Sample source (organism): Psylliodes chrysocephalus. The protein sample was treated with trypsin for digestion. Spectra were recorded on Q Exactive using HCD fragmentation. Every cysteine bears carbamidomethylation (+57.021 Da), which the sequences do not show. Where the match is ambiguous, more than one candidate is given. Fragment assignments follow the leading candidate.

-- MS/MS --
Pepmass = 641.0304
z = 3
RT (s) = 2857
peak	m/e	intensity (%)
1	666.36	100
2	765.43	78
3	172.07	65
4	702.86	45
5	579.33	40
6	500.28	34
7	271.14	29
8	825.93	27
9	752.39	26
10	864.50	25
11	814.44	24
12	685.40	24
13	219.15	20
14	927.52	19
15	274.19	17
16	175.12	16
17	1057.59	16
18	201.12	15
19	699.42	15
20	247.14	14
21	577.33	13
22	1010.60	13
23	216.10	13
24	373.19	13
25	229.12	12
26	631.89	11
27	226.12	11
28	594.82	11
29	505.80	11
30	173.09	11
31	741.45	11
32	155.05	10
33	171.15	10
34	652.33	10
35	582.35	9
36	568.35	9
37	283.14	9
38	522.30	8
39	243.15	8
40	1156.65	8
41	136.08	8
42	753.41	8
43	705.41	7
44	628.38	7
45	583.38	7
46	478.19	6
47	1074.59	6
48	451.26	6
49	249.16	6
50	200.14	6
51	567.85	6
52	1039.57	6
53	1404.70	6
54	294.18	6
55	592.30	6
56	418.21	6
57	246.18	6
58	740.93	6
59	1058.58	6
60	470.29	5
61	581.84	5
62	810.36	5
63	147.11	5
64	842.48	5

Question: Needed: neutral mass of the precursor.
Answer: Result 1920.069 Da; calc: (m/z − 1.00728) × 3.

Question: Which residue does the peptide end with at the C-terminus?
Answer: R (arginine).

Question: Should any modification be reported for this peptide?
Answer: The answer is no.

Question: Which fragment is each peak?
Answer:
ion	m/z
y(6)	666.36
y(7)	765.43
y(5)	579.33
y(8)	864.50
y(1)	175.12
b(10)	1057.59
SGA internal	216.10
b(7)	741.45
y(4)	522.30
b(11)	1156.65
imm Y	136.08
b(12) 2+	628.38
b(5)	583.38
y(3)	451.26
b(10)-H2O	1039.57
b(4)	470.29
b(8)	842.48

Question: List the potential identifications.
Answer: IKEVLSATSQVVSGALYR
Estimated probability: 99%
Further peaks fit a co-eluting peptide: GNVFVTDNFLEGKPEVR [z=3] - b(2) 172.07, b(3) 271.14, y(2) 274.19, b(4) 418.21, y(4) 500.28, y(6) 685.40, y(7) 814.44, y(8) 927.52, y(9) 1074.59